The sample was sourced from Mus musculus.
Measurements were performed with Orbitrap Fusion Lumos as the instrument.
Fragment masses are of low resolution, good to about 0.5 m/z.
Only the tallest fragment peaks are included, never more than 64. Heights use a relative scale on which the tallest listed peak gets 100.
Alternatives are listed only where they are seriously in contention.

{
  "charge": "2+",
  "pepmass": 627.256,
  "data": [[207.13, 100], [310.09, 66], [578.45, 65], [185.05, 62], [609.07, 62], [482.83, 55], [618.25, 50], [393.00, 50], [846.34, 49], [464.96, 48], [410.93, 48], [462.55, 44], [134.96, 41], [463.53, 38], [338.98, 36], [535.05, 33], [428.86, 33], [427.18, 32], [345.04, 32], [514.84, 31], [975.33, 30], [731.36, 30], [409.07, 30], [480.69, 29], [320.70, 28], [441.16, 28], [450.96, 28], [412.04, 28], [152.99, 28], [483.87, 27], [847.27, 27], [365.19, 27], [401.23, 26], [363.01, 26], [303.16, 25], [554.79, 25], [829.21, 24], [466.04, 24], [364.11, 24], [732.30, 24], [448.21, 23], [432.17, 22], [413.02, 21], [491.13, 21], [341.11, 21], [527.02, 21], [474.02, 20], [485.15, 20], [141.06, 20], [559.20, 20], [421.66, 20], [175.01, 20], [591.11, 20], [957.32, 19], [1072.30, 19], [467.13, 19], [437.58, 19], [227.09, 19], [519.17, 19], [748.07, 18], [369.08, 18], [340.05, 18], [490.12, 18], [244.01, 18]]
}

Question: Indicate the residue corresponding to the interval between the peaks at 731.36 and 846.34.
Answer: The peaks are 114.98 apart, matching aspartate (D) with residue mass 115.03.

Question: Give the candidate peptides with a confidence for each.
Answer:
  T[Phospho]PEDIGEEQR - 99%

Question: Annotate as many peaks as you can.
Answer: 175.01 = y1, 303.16 = y2, 432.17 = y3, 731.36 = y6, 846.34 = y7, 975.33 = y8, 1072.30 = y9, 957.32 = y8-H2O, 310.09 = b3-H3PO4, 578.45 = parent-H3PO4^2, 847.27 = y7+i

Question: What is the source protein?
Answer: Pleckstrin homology-like domain family B member 2 (Phldb2, Q8K1N2), residues 570 to 579.

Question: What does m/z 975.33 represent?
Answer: m/z 975.33, ion y8, the last 8 residues (EDIGEEQR), charge 1+.

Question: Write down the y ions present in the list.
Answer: y1, y2, y3, y6, y7, y8 and y9.